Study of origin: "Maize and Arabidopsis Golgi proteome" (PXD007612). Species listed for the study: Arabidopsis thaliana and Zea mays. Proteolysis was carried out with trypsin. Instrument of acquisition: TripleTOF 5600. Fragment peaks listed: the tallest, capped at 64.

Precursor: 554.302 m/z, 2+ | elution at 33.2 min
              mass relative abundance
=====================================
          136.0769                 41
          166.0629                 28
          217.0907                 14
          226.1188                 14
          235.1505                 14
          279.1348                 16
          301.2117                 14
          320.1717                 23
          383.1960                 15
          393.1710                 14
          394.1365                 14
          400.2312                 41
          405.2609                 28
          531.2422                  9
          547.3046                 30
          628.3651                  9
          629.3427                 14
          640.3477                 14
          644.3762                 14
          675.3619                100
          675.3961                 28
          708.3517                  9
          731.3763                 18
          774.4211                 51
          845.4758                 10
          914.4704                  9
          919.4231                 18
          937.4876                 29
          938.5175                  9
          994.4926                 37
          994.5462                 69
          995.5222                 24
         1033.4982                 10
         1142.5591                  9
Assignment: IGYVQFPQR
Match probability: 0.99
Formula: C52H78N14O13; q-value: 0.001
Explained peaks:
y5 675.3619
y6 774.4211
immonium Y 136.0769
y3 400.2312
y8 994.4926
y4 547.3046
y7 937.4876
y3-NH3 383.1960
internal PQ 226.1188
b6 708.3517